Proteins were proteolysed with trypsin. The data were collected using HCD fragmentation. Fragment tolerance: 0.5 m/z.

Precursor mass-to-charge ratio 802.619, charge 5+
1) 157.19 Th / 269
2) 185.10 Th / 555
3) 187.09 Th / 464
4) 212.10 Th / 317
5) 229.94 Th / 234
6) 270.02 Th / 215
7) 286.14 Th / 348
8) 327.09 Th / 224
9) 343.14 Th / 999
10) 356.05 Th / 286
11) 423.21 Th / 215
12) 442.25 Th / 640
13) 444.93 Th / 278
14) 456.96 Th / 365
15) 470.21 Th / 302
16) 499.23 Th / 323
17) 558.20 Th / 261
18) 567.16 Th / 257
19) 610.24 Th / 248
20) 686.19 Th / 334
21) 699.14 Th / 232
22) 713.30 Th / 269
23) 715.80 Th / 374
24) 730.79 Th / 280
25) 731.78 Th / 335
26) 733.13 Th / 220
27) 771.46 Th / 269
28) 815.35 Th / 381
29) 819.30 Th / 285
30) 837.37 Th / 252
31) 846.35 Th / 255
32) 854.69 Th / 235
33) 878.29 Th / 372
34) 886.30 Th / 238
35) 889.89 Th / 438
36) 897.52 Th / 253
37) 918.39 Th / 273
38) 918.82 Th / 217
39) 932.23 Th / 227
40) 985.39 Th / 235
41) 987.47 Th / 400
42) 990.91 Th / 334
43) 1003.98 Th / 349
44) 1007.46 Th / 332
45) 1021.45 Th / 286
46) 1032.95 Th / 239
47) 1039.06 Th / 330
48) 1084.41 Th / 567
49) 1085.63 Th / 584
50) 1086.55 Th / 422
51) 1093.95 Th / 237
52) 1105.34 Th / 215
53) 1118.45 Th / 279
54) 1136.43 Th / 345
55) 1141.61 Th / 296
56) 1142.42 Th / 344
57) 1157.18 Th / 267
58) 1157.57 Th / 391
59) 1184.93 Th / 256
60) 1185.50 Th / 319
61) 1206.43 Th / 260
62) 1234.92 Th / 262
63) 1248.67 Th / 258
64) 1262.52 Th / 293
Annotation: 499.23 = y4 | 846.35 = y7 | 1141.61 = y10 | 854.69 = y15(2+) | 918.82 = y16(2+) | 1039.06 = y19(2+) | 1185.50 = y21(2+) | 1234.92 = y22(2+) | 185.10 = b2 | 815.35 = b8 | 886.30 = b9 | 985.39 = b10 | 157.19 = a2
Sequence: AISNNEADAVTLDGGLVYEAGLKPNNLKPVVAEFH(+57.02)GTK - 20%; AISNNEADAVTLDGGLVYEAGLKPNNLKPVVAE(+57.02)FHGTK - 15%
Measured neutral mass: 4008.059 Da